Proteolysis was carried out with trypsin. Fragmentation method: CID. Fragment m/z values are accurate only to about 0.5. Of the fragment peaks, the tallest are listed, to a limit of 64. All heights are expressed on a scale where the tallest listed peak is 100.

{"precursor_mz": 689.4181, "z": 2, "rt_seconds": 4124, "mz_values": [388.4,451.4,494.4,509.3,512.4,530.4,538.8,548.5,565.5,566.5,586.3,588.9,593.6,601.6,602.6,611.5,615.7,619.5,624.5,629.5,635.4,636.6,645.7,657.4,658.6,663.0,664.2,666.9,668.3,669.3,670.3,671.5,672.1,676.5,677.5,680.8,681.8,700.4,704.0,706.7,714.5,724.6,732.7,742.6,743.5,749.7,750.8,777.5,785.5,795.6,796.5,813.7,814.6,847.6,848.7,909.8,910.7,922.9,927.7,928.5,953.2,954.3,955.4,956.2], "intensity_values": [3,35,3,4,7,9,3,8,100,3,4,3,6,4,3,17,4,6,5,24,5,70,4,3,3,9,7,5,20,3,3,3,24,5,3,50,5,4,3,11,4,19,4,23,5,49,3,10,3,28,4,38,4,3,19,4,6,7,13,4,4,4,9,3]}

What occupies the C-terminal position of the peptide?
The residue is lysine (K).

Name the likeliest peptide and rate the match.
STLDIVLANK[TMTpro], 0.99

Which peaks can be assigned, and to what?
451.4	y1
512.4	b5-H2O
530.4	b5
548.5	y2-NH3
565.5	y2
566.5	y2 isotope
611.5	b6-H2O
619.5	y3-NH3
629.5	b6
636.6	y3
680.8	parent-H2O++
724.6	b7-H2O
742.6	b7
743.5	b7 isotope
749.7	y4
750.8	y4 isotope
795.6	b8-H2O
796.5	b8-H2O isotope
813.7	b8
814.6	b8 isotope
848.7	y5
909.8	b9-H2O
910.7	b9-NH3
927.7	b9
928.5	b9 isotope

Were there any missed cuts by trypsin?
No site was missed.

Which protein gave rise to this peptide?
Ribonucleoside-diphosphate reductase large subunit (RRM1, P23921), residues 119 to 128.

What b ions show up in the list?
b5, b6, b7, b8 and b9.

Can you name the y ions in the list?
y1, y2, y3, y4 and y5.